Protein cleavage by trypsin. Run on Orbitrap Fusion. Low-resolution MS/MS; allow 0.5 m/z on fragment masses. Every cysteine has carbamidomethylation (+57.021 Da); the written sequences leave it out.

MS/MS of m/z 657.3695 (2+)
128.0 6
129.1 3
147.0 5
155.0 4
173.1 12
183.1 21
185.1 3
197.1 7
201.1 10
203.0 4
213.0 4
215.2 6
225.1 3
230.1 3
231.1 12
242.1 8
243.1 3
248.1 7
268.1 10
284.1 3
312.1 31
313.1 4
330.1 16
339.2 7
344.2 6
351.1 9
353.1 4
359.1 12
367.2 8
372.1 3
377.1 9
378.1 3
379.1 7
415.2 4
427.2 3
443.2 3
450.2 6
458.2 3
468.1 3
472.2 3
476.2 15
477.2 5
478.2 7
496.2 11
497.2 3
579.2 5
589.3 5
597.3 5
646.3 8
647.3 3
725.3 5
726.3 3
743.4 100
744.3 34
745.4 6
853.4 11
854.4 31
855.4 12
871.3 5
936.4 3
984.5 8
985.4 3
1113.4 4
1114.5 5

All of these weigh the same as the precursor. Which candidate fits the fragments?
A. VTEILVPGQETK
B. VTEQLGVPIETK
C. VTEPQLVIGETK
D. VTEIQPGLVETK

The answer is D, VTEIQPGLVETK.

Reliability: 99%
Assignments: y1 = 147.0 | a2 = 173.1 | b2-18 = 183.1 | b2 = 201.1 | y2-18 = 230.1 | y2-17 = 231.1 | y2 = 248.1 | b3-18 = 312.1 | b3 = 330.1 | y3-18 = 359.1 | y7^2 = 372.1 | y3 = 377.1 | y3 M+1 = 378.1 | a4 = 415.2 | b4 = 443.2 | y4-18 = 458.2 | y4 = 476.2 | y4 M+1 = 477.2 | y5 = 589.3 | y6 = 646.3 | y6 M+1 = 647.3 | b7 = 725.3 | y7 = 743.4 | y7 M+1 = 744.3 | y8-18 = 853.4 | y8-17 = 854.4 | y8-17 M+1 = 855.4 | y8 = 871.3 | y9 = 984.5 | y9 M+1 = 985.4